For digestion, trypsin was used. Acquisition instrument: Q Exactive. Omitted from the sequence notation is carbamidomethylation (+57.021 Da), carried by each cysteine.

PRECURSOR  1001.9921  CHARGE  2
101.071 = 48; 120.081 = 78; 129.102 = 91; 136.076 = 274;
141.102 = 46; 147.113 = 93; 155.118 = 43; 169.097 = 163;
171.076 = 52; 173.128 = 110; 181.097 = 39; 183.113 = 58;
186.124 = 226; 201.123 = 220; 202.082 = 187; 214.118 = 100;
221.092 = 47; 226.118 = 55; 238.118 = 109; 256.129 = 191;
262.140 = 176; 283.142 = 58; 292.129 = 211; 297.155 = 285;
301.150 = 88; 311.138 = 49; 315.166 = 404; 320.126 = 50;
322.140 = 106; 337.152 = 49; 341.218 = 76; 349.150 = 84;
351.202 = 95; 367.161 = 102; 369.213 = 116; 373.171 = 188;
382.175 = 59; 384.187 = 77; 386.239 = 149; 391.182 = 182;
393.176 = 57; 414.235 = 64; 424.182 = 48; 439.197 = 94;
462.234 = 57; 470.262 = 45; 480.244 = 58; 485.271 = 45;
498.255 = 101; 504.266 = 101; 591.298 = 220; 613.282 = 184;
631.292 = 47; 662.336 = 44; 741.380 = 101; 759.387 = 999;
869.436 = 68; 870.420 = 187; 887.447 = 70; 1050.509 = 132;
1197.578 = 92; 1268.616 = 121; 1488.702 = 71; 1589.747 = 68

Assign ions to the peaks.
147.11,y1 +K
262.14,y2 +D
391.18,y3 +E
504.27,y4 +I
591.30,y5 +S
662.34,y6 +A
759.39,y7 +P
887.45,y8 +Q
1050.51,y9 +Y
1197.58,y10 +F
1268.62,y11 +A
1488.70,y13 +GY
1589.75,y14 +T
201.12,b2 +LS
315.17,b3 +N
414.24,b4 +V
129.10,y1-H2O
373.17,y3-H2O
741.38,y7-H2O
869.44,y8-H2O
870.42,y8-NH3
183.11,b2-H2O
297.16,b3-H2O
498.26,b5-NH3
173.13,a2
386.24,a4
141.10,int. PA-CO
169.10,int. PA
186.12,int. NV-CO
202.08,int. SN
214.12,int. NV
221.09,int. GY
226.12,int. QP
238.12,int. PAS-H2O
256.13,int. PAS
283.14,int. FY-CO
292.13,int. YQ
301.15,int. SNV
311.14,int. FY
322.14,int. TGY
369.21,int. PASI
382.18,int. YAF
384.19,int. QPAS
393.18,int. TGYA
439.20,int. FYQ
613.28,int. PASIED
101.07,imm. Q
120.08,imm. F
136.08,imm. Y

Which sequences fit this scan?
1) LSNVTGYAFYQPASIEDK [confident, 99%]

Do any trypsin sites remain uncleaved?
It has none.

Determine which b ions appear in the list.
b2, b3 and b4.

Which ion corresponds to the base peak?
m/z 759.387 is y7: the last 7 residues (PASIEDK), charge 1+.